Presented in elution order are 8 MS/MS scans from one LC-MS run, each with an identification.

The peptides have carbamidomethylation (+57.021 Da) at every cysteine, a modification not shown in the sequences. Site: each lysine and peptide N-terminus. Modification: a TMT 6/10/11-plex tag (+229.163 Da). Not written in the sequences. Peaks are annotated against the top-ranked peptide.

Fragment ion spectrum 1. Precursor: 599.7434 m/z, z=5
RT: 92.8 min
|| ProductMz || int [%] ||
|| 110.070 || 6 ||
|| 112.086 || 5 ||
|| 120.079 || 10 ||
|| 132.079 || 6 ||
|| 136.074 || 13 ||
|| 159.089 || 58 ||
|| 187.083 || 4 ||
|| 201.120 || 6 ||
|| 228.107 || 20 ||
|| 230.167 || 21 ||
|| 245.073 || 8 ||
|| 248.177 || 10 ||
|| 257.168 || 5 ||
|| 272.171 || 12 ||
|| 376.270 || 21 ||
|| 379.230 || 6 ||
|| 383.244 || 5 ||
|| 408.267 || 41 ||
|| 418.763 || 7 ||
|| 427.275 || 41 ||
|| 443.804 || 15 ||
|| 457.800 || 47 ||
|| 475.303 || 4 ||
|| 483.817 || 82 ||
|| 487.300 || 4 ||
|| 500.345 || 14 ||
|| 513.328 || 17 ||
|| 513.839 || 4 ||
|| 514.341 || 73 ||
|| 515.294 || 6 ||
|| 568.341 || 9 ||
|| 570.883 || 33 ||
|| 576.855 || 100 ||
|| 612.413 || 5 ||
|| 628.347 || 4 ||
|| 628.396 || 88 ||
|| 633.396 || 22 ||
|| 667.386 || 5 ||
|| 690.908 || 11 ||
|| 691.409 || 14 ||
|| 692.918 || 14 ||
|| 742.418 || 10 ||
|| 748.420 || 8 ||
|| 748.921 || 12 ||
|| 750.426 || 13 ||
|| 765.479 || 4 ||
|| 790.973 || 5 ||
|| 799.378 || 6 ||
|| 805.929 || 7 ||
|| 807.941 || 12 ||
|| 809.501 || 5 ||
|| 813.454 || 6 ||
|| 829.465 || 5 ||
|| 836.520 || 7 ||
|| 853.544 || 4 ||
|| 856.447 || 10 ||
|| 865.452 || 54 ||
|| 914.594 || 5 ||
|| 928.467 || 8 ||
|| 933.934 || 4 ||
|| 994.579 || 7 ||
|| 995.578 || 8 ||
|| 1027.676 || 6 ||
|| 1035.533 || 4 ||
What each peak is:
| m/z | ion |
|---|---|
| 110.07 | H immonium |
| 112.09 | R-NH3 immonium |
| 159.09 | W immonium |
| 230.17 | cleaved tag |
| 245.07 | DE internal |
| 257.17 | y2++ |
| 376.27 | y1 |
| 383.24 | y4-NH3++ |
| 408.27 | b3++ |
| 418.76 | y5-NH3++ |
| 427.28 | y5++ |
| 457.80 | b4++ |
| 475.30 | y6-NH3++ |
| 483.82 | y6++ |
| 487.30 | KE internal |
| 513.33 | y2 |
| 514.34 | b5++ |
| 568.34 | y7-NH3++ |
| 570.88 | b6++ |
| 576.86 | y7++ |
| 628.40 | b7++ |
| 633.40 | y8++ |
| 690.91 | y9++ |
| 691.41 | y9++ M+1 |
| 692.92 | b8++ |
| 748.42 | y10++ |
| 748.92 | y10++ M+1 |
| 750.43 | b9++ |
| 765.48 | y4-NH3 |
| 805.93 | y11++ |
| 807.94 | b10++ |
| 836.52 | y5-NH3 |
| 853.54 | y5 |
| 856.45 | b11-H2O++ |
| 865.45 | b11++ |
| 914.59 | b4 |
| 1027.68 | b5 |
Best hit: VKEVLLDEDDDLWIALRHK (confidence 99%)
Mods: only the fixed ones | Chemical formula: C128[13C]12H227N30[15N]3O38 | Theoretical neutral mass: 2993.7158 Da | Bond coverage: 14 of 18

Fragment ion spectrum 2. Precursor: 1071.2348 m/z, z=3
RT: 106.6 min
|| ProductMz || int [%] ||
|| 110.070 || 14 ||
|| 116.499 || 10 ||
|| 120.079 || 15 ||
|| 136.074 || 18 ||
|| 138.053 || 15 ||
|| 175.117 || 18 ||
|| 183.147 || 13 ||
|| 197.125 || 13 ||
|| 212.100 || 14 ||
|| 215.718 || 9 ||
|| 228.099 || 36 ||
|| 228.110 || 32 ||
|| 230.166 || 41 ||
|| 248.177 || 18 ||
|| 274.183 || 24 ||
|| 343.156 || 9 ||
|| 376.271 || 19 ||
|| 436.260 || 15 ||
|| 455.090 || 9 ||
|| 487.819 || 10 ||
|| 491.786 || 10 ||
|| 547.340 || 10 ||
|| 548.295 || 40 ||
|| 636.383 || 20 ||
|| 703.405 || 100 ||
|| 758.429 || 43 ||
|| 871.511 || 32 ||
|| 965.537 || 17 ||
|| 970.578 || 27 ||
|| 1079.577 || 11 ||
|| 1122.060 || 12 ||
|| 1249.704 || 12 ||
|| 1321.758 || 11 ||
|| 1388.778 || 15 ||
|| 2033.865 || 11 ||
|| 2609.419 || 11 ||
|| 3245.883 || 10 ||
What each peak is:
| m/z | ion |
|---|---|
| 120.08 | F immonium |
| 136.07 | Y immonium |
| 175.12 | y1 |
| 197.13 | PV internal |
| 212.10 | NP internal |
| 230.17 | cleaved tag |
| 274.18 | y2 |
| 343.16 | VQD internal |
| 491.79 | y8++ |
| 548.30 | b3 |
| 703.41 | y12++ |
| 758.43 | b5 |
| 871.51 | b6 |
| 965.54 | y8-NH3 |
| 970.58 | b7 |
| 1079.58 | y9-NH3 |
| 1388.78 | y12-NH3 |
Best hit: FGNPLLVQDVESYDPVLNPVLNREVR (confidence 90%)
Mods: only the fixed ones | Chemical formula: C142[13C]4H232N37[15N]O43 | Theoretical neutral mass: 3210.7240 Da | Bond coverage: 8 of 25

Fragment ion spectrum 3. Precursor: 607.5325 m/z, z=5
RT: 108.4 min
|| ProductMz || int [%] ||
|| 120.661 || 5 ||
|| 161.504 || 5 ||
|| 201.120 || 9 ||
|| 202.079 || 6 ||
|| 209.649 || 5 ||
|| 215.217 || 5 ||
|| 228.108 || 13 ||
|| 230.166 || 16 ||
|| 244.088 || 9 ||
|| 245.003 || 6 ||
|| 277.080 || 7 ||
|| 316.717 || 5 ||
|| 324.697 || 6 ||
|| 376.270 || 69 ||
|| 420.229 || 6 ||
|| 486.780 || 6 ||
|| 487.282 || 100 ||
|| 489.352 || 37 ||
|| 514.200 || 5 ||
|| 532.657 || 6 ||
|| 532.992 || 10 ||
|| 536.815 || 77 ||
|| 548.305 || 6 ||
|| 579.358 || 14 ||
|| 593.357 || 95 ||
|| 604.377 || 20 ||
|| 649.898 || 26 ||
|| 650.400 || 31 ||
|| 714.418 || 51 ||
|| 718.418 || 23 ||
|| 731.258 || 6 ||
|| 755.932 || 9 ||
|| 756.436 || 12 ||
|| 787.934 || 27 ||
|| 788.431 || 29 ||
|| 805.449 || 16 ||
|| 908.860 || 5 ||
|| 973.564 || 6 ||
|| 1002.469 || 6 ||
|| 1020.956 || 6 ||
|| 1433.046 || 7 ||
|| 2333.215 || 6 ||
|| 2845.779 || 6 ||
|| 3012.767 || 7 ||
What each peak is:
| m/z | ion |
|---|---|
| 201.12 | LS internal |
| 202.08 | SN internal |
| 230.17 | cleaved tag |
| 244.09 | NE internal |
| 277.08 | EM(+15.99) internal |
| 376.27 | y1 |
| 487.28 | b5++ |
| 489.35 | y2 |
| 536.82 | b6++ |
| 593.36 | b7++ |
| 604.38 | y3 |
| 649.90 | b8++ |
| 650.40 | b8++ M+1 |
| 714.42 | b9++ |
| 718.42 | y4 |
| 787.93 | b10++ |
| 788.43 | b10++ M+1 |
| 805.45 | y5 |
| 973.56 | b5 |
Best hit: DKGVDVIIEM(+15.99)LANENLSNDLK (confidence 99%)
Mods: oxidation on M10 | Chemical formula: C123[13C]12H228N29[15N]3O43S | Theoretical neutral mass: 3032.6672 Da | Bond coverage: 11 of 20

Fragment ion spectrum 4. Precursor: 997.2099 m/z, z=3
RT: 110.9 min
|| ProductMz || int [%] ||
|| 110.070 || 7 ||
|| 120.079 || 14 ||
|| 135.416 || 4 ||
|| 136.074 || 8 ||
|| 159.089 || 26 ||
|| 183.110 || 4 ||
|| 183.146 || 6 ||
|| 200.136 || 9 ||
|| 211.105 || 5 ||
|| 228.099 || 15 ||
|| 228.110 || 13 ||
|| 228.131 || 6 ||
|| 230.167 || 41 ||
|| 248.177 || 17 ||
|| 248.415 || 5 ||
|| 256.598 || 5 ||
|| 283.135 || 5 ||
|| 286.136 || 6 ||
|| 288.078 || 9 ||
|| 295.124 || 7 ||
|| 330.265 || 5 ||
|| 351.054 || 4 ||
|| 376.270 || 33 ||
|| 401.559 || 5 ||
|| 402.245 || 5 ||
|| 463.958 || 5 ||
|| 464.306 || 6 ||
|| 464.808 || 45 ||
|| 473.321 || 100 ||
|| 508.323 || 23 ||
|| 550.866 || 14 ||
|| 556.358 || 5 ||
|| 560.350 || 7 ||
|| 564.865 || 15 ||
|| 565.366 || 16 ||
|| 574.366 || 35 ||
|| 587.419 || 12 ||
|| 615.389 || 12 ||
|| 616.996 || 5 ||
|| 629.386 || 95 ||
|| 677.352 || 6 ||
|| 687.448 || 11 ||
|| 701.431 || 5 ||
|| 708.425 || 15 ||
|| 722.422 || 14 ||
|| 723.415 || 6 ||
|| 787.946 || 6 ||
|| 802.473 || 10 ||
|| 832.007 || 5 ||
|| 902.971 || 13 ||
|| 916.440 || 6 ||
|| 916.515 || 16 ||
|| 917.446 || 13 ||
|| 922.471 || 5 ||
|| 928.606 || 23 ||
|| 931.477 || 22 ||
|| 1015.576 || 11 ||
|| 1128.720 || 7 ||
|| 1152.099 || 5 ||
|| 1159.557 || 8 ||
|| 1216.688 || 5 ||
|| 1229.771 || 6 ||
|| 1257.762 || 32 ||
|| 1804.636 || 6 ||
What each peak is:
| m/z | ion |
|---|---|
| 159.09 | W immonium |
| 230.17 | cleaved tag |
| 286.14 | DGL internal |
| 288.08 | DDG internal |
| 376.27 | y1 |
| 464.81 | b4++ |
| 473.32 | y2 |
| 508.32 | b5++ |
| 556.36 | y3-H2O |
| 564.87 | b6++ |
| 565.37 | b6++ M+1 |
| 574.37 | y3 |
| 587.42 | b1 |
| 629.39 | b7++ |
| 687.45 | y4 |
| 722.42 | b8++ |
| 787.95 | b9++ |
| 802.47 | y5 |
| 902.97 | b11++ |
| 916.52 | y6 |
| 922.47 | b12-H2O++ |
| 928.61 | b4 |
| 931.48 | b12++ |
| 1015.58 | y7 |
| 1128.72 | b6 |
| 1229.77 | a7 |
| 1257.76 | b7 |
Best hit: KLIDSLEWMDDGLVNDITPK (confidence 99%)
Mods: only the fixed ones | Chemical formula: C126[13C]12H224N27[15N]3O40S | Theoretical neutral mass: 2988.6450 Da | Bond coverage: 16 of 19

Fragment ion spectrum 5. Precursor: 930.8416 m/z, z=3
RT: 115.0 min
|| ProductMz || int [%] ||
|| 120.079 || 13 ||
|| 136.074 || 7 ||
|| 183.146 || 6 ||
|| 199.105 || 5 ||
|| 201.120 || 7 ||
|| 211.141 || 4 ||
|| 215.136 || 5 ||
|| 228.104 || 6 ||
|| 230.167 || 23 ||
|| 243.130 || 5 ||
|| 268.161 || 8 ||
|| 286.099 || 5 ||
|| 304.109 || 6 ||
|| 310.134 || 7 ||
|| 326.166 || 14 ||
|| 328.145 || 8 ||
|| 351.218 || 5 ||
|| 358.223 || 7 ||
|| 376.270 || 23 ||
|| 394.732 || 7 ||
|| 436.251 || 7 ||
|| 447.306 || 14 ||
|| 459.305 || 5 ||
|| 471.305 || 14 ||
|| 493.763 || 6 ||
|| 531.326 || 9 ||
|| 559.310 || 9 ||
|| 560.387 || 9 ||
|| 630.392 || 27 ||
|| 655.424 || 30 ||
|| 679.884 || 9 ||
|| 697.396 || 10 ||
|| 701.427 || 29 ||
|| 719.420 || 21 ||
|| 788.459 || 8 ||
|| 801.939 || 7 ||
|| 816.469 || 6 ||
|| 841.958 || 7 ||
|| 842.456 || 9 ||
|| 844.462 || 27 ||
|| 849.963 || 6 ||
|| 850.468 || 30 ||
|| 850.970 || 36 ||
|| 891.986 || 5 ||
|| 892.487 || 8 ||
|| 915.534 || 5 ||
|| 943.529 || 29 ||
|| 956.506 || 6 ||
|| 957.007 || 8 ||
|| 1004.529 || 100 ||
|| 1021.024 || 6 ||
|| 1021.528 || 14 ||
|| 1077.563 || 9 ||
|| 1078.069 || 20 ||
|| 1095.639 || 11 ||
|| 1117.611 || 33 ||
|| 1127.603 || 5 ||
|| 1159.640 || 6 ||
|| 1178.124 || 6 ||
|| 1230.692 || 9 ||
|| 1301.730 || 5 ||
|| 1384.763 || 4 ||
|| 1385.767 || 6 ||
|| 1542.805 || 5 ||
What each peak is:
| m/z | ion |
|---|---|
| 120.08 | F immonium |
| 136.07 | Y immonium |
| 230.17 | cleaved tag |
| 358.22 | b1 |
| 376.27 | y1 |
| 459.31 | y2-CH4SO |
| 471.31 | b2 |
| 655.42 | y4-CH4SO |
| 697.40 | b4 |
| 719.42 | y4 |
| 816.47 | a5 |
| 844.46 | b5 |
| 915.53 | a6 |
| 943.53 | b6 |
| 1095.64 | y8-CH4SO |
| 1159.64 | y8 |
Best hit: QLPEFVPLDYSIPTEIPVM(+15.99)K (confidence 90%)
Mods: oxidation on M19 | Chemical formula: C125[13C]8H210N24[15N]2O36S | Theoretical neutral mass: 2789.5331 Da | Bond coverage: 8 of 19
Likely co-fragmented peptide: LSTVASTDILATVLEEM(+15.99)PPFPERESSILAK (4+), giving y2 447.31, b3 531.33, y3 560.39, b4 630.39, b5 701.43, b6 788.46, b8 1004.53, b9 1117.61, b10 1230.69, b11 1301.73

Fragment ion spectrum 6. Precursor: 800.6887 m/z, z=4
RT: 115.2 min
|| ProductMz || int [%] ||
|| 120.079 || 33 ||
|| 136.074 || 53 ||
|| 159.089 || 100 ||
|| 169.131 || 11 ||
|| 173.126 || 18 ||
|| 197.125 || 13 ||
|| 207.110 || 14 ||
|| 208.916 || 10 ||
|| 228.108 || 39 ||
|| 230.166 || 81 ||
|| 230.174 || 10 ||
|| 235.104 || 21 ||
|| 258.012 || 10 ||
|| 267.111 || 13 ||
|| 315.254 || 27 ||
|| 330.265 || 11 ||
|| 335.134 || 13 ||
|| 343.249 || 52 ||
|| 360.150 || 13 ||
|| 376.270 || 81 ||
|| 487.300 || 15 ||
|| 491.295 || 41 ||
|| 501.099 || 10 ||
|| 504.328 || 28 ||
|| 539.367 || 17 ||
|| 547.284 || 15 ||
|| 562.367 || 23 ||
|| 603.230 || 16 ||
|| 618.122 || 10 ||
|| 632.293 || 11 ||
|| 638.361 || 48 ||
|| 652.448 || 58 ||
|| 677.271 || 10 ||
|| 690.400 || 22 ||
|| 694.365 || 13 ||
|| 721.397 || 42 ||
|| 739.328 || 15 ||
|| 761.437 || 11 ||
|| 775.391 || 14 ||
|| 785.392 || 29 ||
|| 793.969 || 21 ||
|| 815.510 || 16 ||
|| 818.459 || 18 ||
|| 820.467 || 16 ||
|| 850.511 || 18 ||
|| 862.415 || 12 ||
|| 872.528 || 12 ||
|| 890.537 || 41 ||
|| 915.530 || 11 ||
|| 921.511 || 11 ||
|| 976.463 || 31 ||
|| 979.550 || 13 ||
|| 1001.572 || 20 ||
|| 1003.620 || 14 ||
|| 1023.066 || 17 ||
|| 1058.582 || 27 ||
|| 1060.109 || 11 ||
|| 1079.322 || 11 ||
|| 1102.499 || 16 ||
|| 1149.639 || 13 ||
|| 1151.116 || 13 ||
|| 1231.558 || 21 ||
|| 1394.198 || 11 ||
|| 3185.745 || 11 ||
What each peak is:
| m/z | ion |
|---|---|
| 120.08 | F immonium |
| 136.07 | Y immonium |
| 169.13 | PV-CO internal |
| 197.13 | PV internal |
| 230.17 | cleaved tag |
| 315.25 | a1 |
| 343.25 | b1 |
| 376.27 | y1 |
| 487.30 | EK internal |
| 491.30 | y2 |
| 539.37 | b3 |
| 638.36 | y3 |
| 652.45 | b4 |
| 721.40 | y4-CH4SO |
| 785.39 | y4 |
| 793.97 | b10++ |
| 815.51 | b5 |
| 820.47 | y5-CH4SO |
| 850.51 | b11++ |
| 872.53 | b6 |
| 921.51 | y6-CH4SO |
| 979.55 | b13++ |
| 1001.57 | b7 |
| 1023.07 | b14++ |
| 1058.58 | b15++ |
| 1149.64 | b17-H2O++ |
Best hit: IPVLYGEVEKLEESAVTVM(+15.99)FDK (confidence 99%)
Mods: oxidation on M19 | Chemical formula: C138[13C]12H242N27[15N]3O43S | Theoretical neutral mass: 3198.7706 Da | Bond coverage: 15 of 21

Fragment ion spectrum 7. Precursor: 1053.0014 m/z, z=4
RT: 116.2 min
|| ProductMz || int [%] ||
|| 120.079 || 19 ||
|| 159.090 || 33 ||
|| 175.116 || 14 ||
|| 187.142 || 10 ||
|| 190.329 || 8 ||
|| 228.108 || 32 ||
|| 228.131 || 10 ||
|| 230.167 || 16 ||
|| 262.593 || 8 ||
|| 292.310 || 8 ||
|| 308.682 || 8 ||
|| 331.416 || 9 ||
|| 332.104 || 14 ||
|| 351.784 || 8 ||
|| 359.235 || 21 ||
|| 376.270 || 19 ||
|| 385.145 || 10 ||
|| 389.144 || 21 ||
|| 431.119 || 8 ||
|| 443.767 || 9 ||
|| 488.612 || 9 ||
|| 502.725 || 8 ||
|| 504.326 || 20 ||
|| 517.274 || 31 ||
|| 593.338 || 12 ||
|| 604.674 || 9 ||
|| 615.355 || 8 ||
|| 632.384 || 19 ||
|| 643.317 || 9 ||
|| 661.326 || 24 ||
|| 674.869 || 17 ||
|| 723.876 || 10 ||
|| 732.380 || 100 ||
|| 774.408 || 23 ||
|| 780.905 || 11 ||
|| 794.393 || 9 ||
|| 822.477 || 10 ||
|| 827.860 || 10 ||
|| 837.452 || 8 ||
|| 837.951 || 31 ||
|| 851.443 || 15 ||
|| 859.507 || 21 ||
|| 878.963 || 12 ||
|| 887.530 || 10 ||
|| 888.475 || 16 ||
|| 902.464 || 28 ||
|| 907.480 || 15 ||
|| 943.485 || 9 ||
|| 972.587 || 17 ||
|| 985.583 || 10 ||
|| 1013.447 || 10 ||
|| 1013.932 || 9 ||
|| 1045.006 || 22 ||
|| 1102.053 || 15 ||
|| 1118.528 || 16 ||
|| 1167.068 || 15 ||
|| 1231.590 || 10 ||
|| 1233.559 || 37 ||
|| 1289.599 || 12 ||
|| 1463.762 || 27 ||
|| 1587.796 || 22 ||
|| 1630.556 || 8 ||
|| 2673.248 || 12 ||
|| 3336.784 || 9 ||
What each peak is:
| m/z | ion |
|---|---|
| 159.09 | W immonium |
| 175.12 | y1 |
| 230.17 | cleaved tag |
| 332.10 | SED internal |
| 359.24 | y3 |
| 389.14 | ICD internal |
| 517.27 | b3 |
| 643.32 | b5-H2O |
| 661.33 | b5 |
| 774.41 | b6 |
| 794.39 | y12++ |
| 902.46 | b7 |
| 907.48 | y14++ |
| 985.58 | y7 |
| 1045.01 | y16++ |
| 1118.53 | b9 |
| 1231.59 | y19++ |
| 1233.56 | b10 |
| 1587.80 | y12 |
Best hit: ATDGSLQSEDWTLNMEICDIINETEEGPKDAIR (confidence 90%)
Mods: only the fixed ones | Chemical formula: C172[13C]8H288N44[15N]2O65S2 | Theoretical neutral mass: 4208.0295 Da | Bond coverage: 13 of 32

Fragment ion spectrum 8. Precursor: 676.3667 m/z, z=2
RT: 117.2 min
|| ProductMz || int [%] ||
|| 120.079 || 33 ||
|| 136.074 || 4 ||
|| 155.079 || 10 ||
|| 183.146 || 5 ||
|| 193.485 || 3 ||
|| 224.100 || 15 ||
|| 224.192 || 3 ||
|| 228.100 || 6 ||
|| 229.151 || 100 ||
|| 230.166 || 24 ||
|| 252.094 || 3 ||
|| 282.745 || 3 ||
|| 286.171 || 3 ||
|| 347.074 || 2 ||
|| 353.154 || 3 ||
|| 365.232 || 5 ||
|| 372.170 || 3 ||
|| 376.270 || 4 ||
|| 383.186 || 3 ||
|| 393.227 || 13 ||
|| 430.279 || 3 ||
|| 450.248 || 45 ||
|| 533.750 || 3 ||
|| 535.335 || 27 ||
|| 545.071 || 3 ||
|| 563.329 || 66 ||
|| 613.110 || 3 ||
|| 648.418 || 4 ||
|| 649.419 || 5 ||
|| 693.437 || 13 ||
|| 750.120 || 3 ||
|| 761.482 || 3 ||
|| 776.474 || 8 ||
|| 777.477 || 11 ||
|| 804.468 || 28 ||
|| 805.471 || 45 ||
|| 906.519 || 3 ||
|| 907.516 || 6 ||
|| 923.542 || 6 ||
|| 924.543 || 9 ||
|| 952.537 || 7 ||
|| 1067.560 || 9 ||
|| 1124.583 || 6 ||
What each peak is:
| m/z | ion |
|---|---|
| 120.08 | F immonium |
| 136.07 | Y immonium |
| 155.08 | GP internal |
| 229.15 | y2 |
| 230.17 | cleaved tag |
| 286.17 | y3 |
| 365.23 | a1 |
| 383.19 | y4-H2O |
| 393.23 | b1 |
| 450.25 | b2 |
| 535.34 | a3 |
| 563.33 | b3 |
| 776.47 | a5 |
| 804.47 | b5 |
Best hit: YGILQFDGPL (confidence 99%)
Mods: only the fixed ones | Chemical formula: C62[13C]4H99N12[15N]O17 | Theoretical neutral mass: 1350.7386 Da | Bond coverage: 6 of 9

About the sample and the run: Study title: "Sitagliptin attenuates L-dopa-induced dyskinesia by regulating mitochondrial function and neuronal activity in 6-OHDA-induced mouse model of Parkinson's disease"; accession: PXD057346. Organism of origin: Mus musculus. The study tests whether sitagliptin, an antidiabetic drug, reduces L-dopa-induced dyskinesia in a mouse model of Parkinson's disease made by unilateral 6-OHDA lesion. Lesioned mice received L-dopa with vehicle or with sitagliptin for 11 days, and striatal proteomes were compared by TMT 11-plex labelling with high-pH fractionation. Proteins were digested with trypsin. Instrument: Orbitrap Exploris 240 (fragmentation by HCD).